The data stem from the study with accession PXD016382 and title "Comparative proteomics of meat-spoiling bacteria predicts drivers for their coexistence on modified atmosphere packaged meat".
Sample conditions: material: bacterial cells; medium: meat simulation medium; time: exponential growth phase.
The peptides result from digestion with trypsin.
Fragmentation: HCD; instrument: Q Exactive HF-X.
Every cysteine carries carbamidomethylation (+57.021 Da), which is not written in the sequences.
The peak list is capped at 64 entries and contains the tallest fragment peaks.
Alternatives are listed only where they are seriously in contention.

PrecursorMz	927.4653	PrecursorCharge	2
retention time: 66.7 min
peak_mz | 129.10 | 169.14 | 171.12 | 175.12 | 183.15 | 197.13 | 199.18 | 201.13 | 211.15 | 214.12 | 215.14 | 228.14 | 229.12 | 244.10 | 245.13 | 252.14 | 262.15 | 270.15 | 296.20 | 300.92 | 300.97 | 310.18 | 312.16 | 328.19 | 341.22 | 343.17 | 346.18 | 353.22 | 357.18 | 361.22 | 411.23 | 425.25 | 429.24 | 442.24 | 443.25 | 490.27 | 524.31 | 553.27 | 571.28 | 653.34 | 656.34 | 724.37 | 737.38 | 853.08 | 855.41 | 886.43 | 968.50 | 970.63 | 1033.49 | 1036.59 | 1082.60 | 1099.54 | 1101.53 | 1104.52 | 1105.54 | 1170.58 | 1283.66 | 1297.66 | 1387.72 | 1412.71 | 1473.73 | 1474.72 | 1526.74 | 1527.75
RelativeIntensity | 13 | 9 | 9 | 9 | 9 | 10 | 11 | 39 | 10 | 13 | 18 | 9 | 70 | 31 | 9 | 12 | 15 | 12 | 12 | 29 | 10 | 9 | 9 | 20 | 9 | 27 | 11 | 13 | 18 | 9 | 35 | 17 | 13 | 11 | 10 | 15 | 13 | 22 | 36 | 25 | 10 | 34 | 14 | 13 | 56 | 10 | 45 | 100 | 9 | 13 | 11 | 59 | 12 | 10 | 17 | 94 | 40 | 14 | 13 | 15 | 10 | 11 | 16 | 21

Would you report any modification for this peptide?
No, none.

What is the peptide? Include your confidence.
EVVNEIAMLMAYEVSR
Confidence: probable, 90%
Close rivals: none close

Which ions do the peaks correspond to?
175.12: y1
201.13: a2
214.12: internal VN
229.12: b2
244.10: internal NE
245.13: internal ML
262.15: y2
310.18: b3-H2O
328.19: b3
343.17: internal VNE
357.18: internal NEI
361.22: y3
442.24: b4
490.27: y4
553.27: b5-H2O
571.28: b5
653.34: y5
724.37: y6
855.41: y7
968.50: y8
1099.54: y9
1170.58: y10
1283.66: y11
1412.71: y12
1526.74: y13
1527.75: y13 isotope

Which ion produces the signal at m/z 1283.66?
m/z 1283.66 is identified as y11, representing the last 11 residues (IAMLMAYEVSR), charge 1+.